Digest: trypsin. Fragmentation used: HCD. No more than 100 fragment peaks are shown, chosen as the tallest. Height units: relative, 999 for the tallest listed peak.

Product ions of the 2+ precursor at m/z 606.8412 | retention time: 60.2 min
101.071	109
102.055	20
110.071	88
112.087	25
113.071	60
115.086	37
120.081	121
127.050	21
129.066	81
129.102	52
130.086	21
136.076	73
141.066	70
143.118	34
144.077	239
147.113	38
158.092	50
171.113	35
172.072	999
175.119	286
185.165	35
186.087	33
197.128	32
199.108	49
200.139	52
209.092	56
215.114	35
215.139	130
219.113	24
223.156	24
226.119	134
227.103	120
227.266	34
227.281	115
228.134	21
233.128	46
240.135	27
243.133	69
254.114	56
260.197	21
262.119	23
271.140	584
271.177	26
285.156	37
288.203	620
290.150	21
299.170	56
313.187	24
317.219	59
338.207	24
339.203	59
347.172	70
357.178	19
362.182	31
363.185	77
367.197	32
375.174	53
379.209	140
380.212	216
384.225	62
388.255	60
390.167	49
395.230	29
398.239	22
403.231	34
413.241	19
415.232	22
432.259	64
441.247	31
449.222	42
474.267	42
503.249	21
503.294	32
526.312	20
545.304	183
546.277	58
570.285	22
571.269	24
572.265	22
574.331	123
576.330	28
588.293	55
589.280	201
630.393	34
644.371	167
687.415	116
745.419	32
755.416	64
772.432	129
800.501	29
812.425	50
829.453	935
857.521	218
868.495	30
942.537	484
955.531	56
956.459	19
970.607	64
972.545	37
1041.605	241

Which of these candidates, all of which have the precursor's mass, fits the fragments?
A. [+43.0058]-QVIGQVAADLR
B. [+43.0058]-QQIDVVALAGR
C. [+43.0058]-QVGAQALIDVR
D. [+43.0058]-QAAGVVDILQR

Answer: A, [+43.0058]-QVIGQVAADLR.

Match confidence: 0.90
Identified fragments: 101.071: imm. Q | 112.087: imm. R-NH3 | 143.118: int IG-CO | 144.077: a1+ | 158.092: y1-NH3+ | 171.113: int IG | 172.072: b1+ | 175.119: y1+ | 186.087: int GQ | 200.139: int QV-CO | 228.134: int QV | 254.114: b2-NH3+ | 271.140: b2+ | 271.177: y2-NH3+ | 285.156: int GQV | 288.203: y2+ | 299.170: int IGQ | 357.178: int VAAD | 367.197: b3-NH3+ | 384.225: b3+ | 398.239: int VIGQ | 403.231: y3+ | 415.232: y8++ | 441.247: b4+ | 474.267: y4+ | 545.304: y5+ | 644.371: y6+ | 772.432: y7+ | 812.425: y8-NH3+ | 829.453: y8+ | 942.537: y9+ | 1041.605: y10+